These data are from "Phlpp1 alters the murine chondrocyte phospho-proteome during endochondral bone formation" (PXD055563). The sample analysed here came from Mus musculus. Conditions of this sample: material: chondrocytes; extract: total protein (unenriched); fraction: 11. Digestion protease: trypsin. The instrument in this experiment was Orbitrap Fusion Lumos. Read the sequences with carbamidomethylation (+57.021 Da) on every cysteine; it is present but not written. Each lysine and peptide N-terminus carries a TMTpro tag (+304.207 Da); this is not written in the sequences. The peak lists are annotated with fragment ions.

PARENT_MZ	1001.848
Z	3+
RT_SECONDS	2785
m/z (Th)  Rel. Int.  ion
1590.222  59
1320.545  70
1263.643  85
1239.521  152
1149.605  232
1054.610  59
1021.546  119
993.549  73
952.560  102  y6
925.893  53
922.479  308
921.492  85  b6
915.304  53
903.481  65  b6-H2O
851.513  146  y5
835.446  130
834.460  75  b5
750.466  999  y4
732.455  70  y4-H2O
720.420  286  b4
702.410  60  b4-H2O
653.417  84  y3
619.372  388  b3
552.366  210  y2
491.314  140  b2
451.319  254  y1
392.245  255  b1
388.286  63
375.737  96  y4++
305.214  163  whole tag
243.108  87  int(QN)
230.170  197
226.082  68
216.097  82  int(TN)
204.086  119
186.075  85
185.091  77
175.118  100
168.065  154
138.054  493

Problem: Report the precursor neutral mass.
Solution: First m/z − 1.00728, then × 3: 3002.522 Da.

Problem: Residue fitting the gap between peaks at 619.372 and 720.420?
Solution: For a gap of 101.048, the match is threonine (T), with residue mass 101.048.

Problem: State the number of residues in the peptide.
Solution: Number of residues: 23.

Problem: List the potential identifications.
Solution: SVQTNSVQNQGSSSQNTTTPTTK
ID confidence: high, 90%